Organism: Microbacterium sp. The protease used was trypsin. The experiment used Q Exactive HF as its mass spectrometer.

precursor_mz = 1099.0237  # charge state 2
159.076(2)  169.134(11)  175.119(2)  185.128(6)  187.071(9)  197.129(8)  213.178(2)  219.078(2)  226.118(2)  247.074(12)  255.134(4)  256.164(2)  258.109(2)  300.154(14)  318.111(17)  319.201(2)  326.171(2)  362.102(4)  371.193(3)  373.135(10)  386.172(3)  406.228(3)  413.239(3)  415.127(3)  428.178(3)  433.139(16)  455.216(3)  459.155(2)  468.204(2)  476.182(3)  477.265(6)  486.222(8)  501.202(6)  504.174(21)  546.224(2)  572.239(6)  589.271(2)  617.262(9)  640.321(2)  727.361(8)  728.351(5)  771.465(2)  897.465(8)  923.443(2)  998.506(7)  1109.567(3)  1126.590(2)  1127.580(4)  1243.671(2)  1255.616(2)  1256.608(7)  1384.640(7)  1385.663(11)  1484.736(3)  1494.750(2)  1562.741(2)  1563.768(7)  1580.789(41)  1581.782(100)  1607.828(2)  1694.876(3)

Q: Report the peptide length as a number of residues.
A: Number of residues: 21.

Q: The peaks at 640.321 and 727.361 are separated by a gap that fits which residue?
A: Difference 87.040, in line with serine (S) (residue mass 87.032).

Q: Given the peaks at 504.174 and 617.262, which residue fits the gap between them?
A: They sit 113.088 apart, and that matches leucine or isoleucine (L/I) (residue mass 113.084).

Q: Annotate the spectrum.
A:
mz,ion
159.076,a2
187.071,b2
300.154,DAL internal
318.111,b3
319.201,y3
326.171,PVE internal
362.102,DMD internal
406.228,y4
415.127,b4-H2O
433.139,b4
455.216,PVEE internal
476.182,a5
477.265,y5
486.222,VEEQ internal
504.174,b5
617.262,b6
640.321,y6
727.361,y7
897.465,y9
998.506,y10
1126.590,y11
1255.616,y12
1384.640,y13
1563.768,y15-NH3
1580.789,y15

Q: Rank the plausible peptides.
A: ADMDALPVEEQTGLSYASTAK, probability 99%